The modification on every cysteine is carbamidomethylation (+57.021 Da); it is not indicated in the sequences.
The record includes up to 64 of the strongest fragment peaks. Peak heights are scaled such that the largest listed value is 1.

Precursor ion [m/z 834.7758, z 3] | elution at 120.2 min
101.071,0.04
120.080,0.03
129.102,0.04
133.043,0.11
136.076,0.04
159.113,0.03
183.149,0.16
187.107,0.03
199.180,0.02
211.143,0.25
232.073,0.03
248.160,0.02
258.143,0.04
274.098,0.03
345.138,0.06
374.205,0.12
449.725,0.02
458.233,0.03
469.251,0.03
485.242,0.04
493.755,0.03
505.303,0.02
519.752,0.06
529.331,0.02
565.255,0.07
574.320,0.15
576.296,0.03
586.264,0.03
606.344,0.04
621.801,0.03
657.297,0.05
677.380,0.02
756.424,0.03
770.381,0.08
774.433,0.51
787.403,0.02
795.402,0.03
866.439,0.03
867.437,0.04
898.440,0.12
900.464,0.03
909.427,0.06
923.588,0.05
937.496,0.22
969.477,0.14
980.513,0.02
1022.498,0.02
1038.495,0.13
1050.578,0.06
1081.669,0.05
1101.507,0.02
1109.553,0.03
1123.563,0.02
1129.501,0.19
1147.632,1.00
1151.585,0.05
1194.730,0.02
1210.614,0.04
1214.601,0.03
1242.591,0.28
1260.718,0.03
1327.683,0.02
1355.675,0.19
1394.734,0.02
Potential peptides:
1) GDIYHALQACLIPLYPATGSLTK | 0.99
Molecular formula: C114H180N28O33S; Theoretical neutral mass: 2501.2988 Da; Precursor error: +2.7 ppm; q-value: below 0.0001; Neutral mass: 2501.306 Da; Residues the ladder does not order: G1-H5, T18-L21, T22-K23
Fragment assignments:
101.071,0.04 "imm Q"
120.080,0.03 "unknown"
129.102,0.04 "y1-H2O"
133.043,0.11 "imm C(cam)"
136.076,0.04 "imm Y"
159.113,0.03 "unknown"
183.149,0.16 "int(IP-CO)"
187.107,0.03 "unknown"
199.180,0.02 "unknown"
211.143,0.25 "int(IP)"
232.073,0.03 "int(AC)"
248.160,0.02 "y2"
258.143,0.04 "a3"
274.098,0.03 "unknown"
345.138,0.06 "unknown"
374.205,0.12 "int(PLY)"
449.725,0.02 "b8 2+"
458.233,0.03 "unknown"
469.251,0.03 "y9 2+"
485.242,0.04 "b9 2+"
493.755,0.03 "unknown"
505.303,0.02 "unknown"
519.752,0.06 "unknown"
529.331,0.02 "unknown"
565.255,0.07 "b10 2+"
574.320,0.15 "y11 2+"
576.296,0.03 "unknown"
586.264,0.03 "b5"
606.344,0.04 "y6"
621.801,0.03 "b11 2+"
657.297,0.05 "b6"
677.380,0.02 "y7"
756.424,0.03 "y8-H2O"
770.381,0.08 "b7"
774.433,0.51 "y8"
787.403,0.02 "unknown"
795.402,0.03 "unknown"
866.439,0.03 "unknown"
867.437,0.04 "unknown"
898.440,0.12 "b8"
900.464,0.03 "unknown"
909.427,0.06 "unknown"
923.588,0.05 "unknown"
937.496,0.22 "y9"
969.477,0.14 "b9"
980.513,0.02 "unknown"
1022.498,0.02 "unknown"
1038.495,0.13 "unknown"
1050.578,0.06 "y10"
1081.669,0.05 "unknown"
1101.507,0.02 "a10"
1109.553,0.03 "unknown"
1123.563,0.02 "unknown"
1129.501,0.19 "b10"
1147.632,1.00 "y11"
1151.585,0.05 "unknown"
1194.730,0.02 "unknown"
1210.614,0.04 "unknown"
1214.601,0.03 "a11"
1242.591,0.28 "b11"
1260.718,0.03 "y12"
1327.683,0.02 "a12"
1355.675,0.19 "b12"
1394.734,0.02 "unknown"

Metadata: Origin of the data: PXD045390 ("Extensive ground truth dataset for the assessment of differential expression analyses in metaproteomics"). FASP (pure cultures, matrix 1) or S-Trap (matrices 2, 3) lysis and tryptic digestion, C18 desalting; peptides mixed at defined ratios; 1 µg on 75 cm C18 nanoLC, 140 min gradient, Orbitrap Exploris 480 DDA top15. The digestion used trypsin. Spectra from Orbitrap Exploris 480, fragmentation method HCD.